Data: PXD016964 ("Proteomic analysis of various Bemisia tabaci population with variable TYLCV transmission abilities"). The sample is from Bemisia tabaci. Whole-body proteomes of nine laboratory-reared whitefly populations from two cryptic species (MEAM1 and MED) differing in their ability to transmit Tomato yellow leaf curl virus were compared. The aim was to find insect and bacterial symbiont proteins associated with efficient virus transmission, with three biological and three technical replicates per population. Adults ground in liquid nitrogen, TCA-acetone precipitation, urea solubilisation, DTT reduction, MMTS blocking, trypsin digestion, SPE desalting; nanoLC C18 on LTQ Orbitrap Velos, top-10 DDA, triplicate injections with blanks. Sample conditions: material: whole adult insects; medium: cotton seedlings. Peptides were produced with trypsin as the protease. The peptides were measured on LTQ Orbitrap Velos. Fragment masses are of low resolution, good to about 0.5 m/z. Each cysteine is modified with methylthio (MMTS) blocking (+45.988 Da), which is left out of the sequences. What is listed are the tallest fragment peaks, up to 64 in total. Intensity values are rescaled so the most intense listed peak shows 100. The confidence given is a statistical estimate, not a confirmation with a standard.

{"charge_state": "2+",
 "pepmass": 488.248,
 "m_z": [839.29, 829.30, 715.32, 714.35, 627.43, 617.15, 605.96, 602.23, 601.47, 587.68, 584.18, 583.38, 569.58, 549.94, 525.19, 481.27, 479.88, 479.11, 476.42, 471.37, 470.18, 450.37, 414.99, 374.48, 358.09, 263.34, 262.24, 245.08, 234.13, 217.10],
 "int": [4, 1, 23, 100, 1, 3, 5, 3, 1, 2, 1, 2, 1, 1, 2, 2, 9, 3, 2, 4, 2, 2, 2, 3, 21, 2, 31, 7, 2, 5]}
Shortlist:
1. FNPQDLNK, 0.99
Chemical formula: C43H66N12O14; Intensity explained: 66%; Cleavages seen: 3 of 7; From protein: SP14.73 (BEMITA_LOCUS4803, A0A7S5LK75); Residues: 87-94; Neutral mass: 974.481 Da
Marked peaks:
714.35,y(6)
262.24,b(2)
358.09,y(6)^2
471.37,y(4)-H2O
617.15,y(5)
602.23,b(5)
470.18,b(4)-NH3